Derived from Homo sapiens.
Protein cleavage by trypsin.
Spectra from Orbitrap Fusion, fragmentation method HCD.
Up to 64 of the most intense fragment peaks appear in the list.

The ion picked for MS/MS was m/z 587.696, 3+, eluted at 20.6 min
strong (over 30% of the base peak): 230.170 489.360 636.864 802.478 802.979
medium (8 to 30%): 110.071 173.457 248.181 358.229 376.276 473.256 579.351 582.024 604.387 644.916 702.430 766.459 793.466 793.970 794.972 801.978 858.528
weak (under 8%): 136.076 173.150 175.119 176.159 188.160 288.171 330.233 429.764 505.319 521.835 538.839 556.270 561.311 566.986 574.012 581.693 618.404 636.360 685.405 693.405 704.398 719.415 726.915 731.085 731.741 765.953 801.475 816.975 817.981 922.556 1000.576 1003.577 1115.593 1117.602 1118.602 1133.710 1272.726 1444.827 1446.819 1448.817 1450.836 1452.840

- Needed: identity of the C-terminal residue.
  Lysine, symbol K.

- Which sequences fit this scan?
  - (tmt)-QDLVK(tmt)DDIK(tmt) (99%)

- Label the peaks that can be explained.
  376.276: y1, 489.360: y2, 604.387: y3, 719.415: y4, 538.839: y5²⁺, 644.916: y7²⁺, 702.430: y8²⁺, 358.229: b1, 473.256: b2, 685.405: b4, 521.835: b5²⁺, 579.351: b6²⁺, 1272.726: b7, 636.864: b7²⁺, 693.405: b8²⁺, 330.233: a1, 581.693: prec-H2O³⁺, 582.024: prec-NH3³⁺, 230.170: whole tag

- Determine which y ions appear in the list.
  y1, y2, y3, y4, y5, y7 and y8.

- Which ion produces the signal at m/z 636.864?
  The peak at m/z 636.864 comes from b7²⁺, that is, the first 7 residues (QDLVKDD), charge 2+.

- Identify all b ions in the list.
  b1, b2, b4, b5, b6, b7 and b8.

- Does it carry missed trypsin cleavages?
  The chain stayed uncut after K5, which makes 1.